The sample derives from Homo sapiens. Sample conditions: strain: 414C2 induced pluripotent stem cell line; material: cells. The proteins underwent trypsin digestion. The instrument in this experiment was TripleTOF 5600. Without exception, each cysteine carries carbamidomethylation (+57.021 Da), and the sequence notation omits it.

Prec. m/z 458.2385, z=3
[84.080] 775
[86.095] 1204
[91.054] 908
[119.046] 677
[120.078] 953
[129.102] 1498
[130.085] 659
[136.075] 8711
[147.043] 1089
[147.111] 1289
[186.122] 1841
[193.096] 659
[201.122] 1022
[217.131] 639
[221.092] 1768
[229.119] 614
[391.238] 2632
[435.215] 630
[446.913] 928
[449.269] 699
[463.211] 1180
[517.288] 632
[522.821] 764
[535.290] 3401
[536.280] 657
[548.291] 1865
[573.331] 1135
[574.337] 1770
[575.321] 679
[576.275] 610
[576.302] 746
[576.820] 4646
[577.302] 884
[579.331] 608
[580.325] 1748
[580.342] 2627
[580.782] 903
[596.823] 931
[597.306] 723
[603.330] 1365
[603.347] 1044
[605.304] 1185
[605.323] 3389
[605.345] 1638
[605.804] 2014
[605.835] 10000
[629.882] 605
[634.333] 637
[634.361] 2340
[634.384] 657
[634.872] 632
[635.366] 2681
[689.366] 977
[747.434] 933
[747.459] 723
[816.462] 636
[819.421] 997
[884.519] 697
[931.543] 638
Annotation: 147.111 -> y1 | 391.238 -> y3 | 535.290 -> y5 | 634.361 -> y6 | 747.434 -> y7 | 548.291 -> y10++ | 576.820 -> y11++ | 605.323 -> y12++ | 221.092 -> b2 | 129.102 -> y1-H2O | 130.085 -> y1-NH3 | 193.096 -> a2 | 84.080 -> K-NH3 immonium | 86.095 -> L/I immonium | 120.078 -> F immonium | 136.075 -> Y immonium
Sequence: YGGPNHIVGSPFK
Estimated confidence: 99%
Alternatives: nothing close
Modifications: none
Molecular formula: C64H93N17O17
Calculated mass: 1371.6935 Da
Precursor error: +0.1 ppm
Share of listed intensity explained: 41%
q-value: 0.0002
Protein: Filamin-B (FLNB, O75369)
Position in protein: 2456-2468
Organism: Homo sapiens
Measured neutral mass: 1371.694 Da
Residues whose order the peaks leave open: P4-H6, G9-S10, P11-F12